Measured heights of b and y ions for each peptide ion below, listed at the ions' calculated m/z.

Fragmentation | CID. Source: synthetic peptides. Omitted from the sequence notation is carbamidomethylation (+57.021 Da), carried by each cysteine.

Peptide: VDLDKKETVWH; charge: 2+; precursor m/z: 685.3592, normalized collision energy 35
215.103 23 b2
286.158 1 b5(2+)
328.187 20 b3
342.156 174 y2
350.205 1 b6(2+)
400.208 10 y6(2+)
441.224 38 y3
443.214 128 b4
464.256 194 y7(2+)
514.785 13 b9(2+)
521.769 66 y8(2+)
542.272 100 y4
571.309 59 b5
578.311 999 y9(2+)
607.824 40 b10(2+)
635.825 88 y10(2+)
671.315 100 y5
699.404 48 b6
799.410 236 y6
828.446 56 b7
927.505 231 y7
929.494 64 b8
1028.562 259 b9
1042.532 69 y8
1155.616 14 y9
1214.642 520 b10
1270.643 3 y10

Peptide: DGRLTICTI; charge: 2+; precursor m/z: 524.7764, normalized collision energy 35
173.056 41 b2
233.150 135 y2
272.148 16 b5(2+)
329.157 82 b3
393.180 405 y3
442.241 104 b4
459.229 999 b8(2+)
506.264 971 y4
543.289 119 b5
607.312 19 y5
656.373 283 b6
720.396 54 y6
816.403 234 b7
917.451 150 b8
933.519 58 y8

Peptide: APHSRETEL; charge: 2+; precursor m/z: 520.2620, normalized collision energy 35
169.097 5 b2
197.098 1 b4(2+)
261.145 2 y2
275.148 1 b5(2+)
306.156 13 b3
324.172 1 y5(2+)
339.670 3 b6(2+)
362.192 1 y3
367.688 1 y6(2+)
390.193 7 b7(2+)
393.188 2 b4
436.217 999 y7(2+)
454.715 105 b8(2+)
484.743 40 y8(2+)
491.235 4 y4
549.289 3 b5
647.336 5 y5
678.332 4 b6
734.368 38 y6
779.379 9 b7
871.427 26 y7
908.422 3 b8
968.480 1 y8

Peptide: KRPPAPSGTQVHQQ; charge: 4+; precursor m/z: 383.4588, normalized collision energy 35
128.090 3 b3(3+)
143.105 2 b2(2+)
147.076 52 y1
184.120 3 b5(3+)
256.135 46 y4(2+)
275.135 20 y2
298.171 82 b9(3+)
320.164 169 y5(2+)
324.203 19 b6(2+)
340.858 211 b10(3+)
367.719 546 b7(2+)
370.688 496 y6(2+)
373.880 79 b11(3+)
396.230 101 b8(2+)
412.194 204 y3
419.567 183 b12(3+)
446.754 480 b9(2+)
462.253 216 b13(3+)
468.244 154 y13(3+)
479.309 3 b4
491.241 7 y9(2+)
511.262 999 y4
550.346 1 b5
560.317 21 b11(2+)
623.812 2 y12(2+)
639.321 97 y5
692.876 3 b13(2+)

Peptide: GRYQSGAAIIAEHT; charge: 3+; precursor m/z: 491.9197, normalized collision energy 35
189.100 1 b3(2+)
193.587 1 y3(2+)
214.130 3 b2
229.106 1 y4(2+)
253.130 2 b4(2+)
257.124 30 y2
285.648 83 y5(2+)
296.646 2 b5(2+)
325.156 5 b6(2+)
342.190 103 y6(2+)
360.675 47 b7(2+)
377.708 41 y7(2+)
386.167 185 y3
396.193 253 b8(2+)
413.227 17 y8(2+)
452.735 999 b9(2+)
457.204 469 y4
485.254 11 y10(2+)
505.252 18 b4
509.277 356 b10(2+)
544.796 295 b11(2+)
549.283 2 y11(2+)
570.288 636 y5
592.284 12 b5
609.317 74 b12(2+)
649.305 12 b6
677.847 720 b13(2+)
683.372 126 y6
720.342 56 b7
754.409 35 y7
791.379 161 b8
825.446 5 y8
882.468 2 y9
904.464 87 b9
969.500 1 y10
1017.548 2 b10
1217.627 1 b12

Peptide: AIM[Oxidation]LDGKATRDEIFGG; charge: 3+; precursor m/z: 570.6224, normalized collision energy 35
185.128 15 b2
280.129 81 y3
332.164 33 b3
373.199 1 b7(2+)
393.213 9 y4
397.196 2 y7(2+)
408.718 1 b8(2+)
445.248 13 b4
459.242 5 b9(2+)
483.238 5 y9(2+)
522.256 5 y5
537.292 21 b10(2+)
547.285 19 y10(2+)
560.275 27 b5
575.796 2 y11(2+)
594.806 12 b11(2+)
617.296 4 b6
633.310 33 y12(2+)
637.283 4 y6
659.327 44 b12(2+)
689.852 126 y13(2+)
715.869 586 b13(2+)
745.391 8 b7
763.369 441 y14(2+)
789.403 999 b14(2+)
793.384 2 y7
816.428 2 b8
817.914 143 b15(2+)
819.911 5 y15(2+)
894.432 3 y8
917.476 1 b9
965.469 4 y9
1073.577 1 b10
1150.585 1 y11
1188.604 1 b11
1317.647 1 b12

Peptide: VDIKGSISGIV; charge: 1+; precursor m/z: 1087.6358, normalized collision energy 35
328.187 9 b3
375.224 5 y4
456.282 22 b4
488.308 3 y5
513.303 41 b5
575.340 5 y6
600.335 51 b6
632.361 17 y7
713.419 195 b7
760.456 85 y8
800.451 97 b8
857.473 109 b9
873.540 999 y9
970.557 823 b10
988.567 53 y10

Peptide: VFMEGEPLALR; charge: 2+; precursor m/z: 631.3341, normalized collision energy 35
247.144 279 b2
285.192 11 y5(2+)
288.203 99 y2
359.240 87 y3
378.185 103 b3
378.224 103 y7(2+)
442.745 7 y8(2+)
472.324 14 y4
507.227 283 b4
508.266 871 y9(2+)
564.249 80 b5
569.377 999 y5
581.800 179 y10(2+)
693.291 509 b6
698.420 182 y6
755.441 893 y7
790.344 10 b7
884.484 631 y8
903.428 78 b8
974.465 123 b9
1015.524 813 y9
1087.549 91 b10
1162.593 9 y10

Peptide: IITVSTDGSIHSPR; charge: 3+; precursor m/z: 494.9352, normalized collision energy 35
175.119 1 y1
180.106 1 y3(2+)
227.175 74 b2
248.635 5 y4(2+)
272.172 2 y2
305.177 1 y5(2+)
328.223 14 b3
348.693 2 y6(2+)
359.204 6 y3
377.204 33 y7(2+)
427.292 8 b4
434.717 7 y8(2+)
485.241 27 y9(2+)
496.263 3 y4
514.324 2 b5
528.757 92 y10(2+)
562.801 1 b11(2+)
578.291 73 y11(2+)
606.317 1 b12(2+)
609.347 1 y5
615.371 1 b6
628.815 999 y12(2+)
654.843 1 b13(2+)
685.357 31 y13(2+)
696.379 1 y6
730.398 2 b7
753.400 3 y7
787.420 1 b8
868.427 1 y8
874.452 1 b9
969.475 2 y9
987.536 1 b10
1056.507 1 y10
1155.575 1 y11

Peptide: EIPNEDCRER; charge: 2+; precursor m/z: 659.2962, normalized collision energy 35
243.134 7 b2
304.162 27 y2
340.187 1 b3
368.164 52 y5(2+)
432.685 22 y6(2+)
454.230 6 b4
460.263 13 y3
489.707 9 y7(2+)
507.719 1 b8(2+)
538.233 913 y8(2+)
583.272 15 b5
594.775 999 y9(2+)
620.293 434 y4
698.299 22 b6
735.320 63 y5
858.330 2 b7
864.363 9 y6
978.406 9 y7
1014.431 25 b8
1075.458 34 y8
1143.474 116 b9
1188.543 1 y9

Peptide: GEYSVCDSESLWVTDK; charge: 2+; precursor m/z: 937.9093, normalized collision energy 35
262.140 2 y2
350.135 37 b3
363.187 184 y3
437.167 64 b4
462.256 243 y4
489.251 31 y8(2+)
536.235 82 b5
590.280 32 y10(2+)
648.335 420 y5
670.295 17 y11(2+)
696.266 65 b6
761.419 87 y6
763.346 51 y13(2+)
811.293 76 b7
844.877 343 y14(2+)
848.451 313 y7
898.325 19 b8
909.399 999 y15(2+)
977.494 87 y8
1027.367 99 b9
1064.526 208 y9
1114.399 55 b10
1179.553 193 y10
1227.483 110 b11
1339.583 815 y11
1413.563 163 b12
1438.652 131 y12
1512.631 222 b13
1525.684 119 y13
1613.679 41 b14
1688.747 17 y14
1728.706 59 b15